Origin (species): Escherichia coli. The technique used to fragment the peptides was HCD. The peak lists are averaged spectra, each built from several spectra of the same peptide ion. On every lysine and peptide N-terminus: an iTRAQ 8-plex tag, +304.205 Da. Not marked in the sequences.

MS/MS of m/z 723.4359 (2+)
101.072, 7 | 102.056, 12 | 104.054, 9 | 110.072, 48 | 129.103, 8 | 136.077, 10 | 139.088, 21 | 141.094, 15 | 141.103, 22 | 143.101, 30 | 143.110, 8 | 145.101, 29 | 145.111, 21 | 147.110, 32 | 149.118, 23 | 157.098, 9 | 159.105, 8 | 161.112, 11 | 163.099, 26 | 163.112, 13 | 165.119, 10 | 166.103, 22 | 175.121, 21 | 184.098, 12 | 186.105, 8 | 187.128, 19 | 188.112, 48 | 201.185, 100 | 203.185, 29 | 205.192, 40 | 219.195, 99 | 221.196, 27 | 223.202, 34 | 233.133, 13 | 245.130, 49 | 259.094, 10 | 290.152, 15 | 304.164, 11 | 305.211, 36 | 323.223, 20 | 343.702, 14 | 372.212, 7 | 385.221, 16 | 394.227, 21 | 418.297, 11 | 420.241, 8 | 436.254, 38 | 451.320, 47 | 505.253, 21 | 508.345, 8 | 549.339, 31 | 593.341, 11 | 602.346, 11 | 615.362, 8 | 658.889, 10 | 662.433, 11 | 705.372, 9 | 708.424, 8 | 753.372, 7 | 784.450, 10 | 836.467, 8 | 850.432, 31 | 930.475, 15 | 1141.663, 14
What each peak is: 451.320 -> y1; 436.254 -> b1; 305.211 -> intact tag; 549.339 -> b2; 102.056 -> E immonium; 662.433 -> b3; 784.450 -> y4; 104.054 -> M immonium; 508.345 -> y2
Assignment: MLIFEGK (highly likely, 90%)
PTMs: only the fixed ones; Calculated monoisotopic mass: 1444.8573 Da; Share of listed intensity explained: 15%; Organism: Escherichia coli; Order not fixed by the main ion series: F4-E5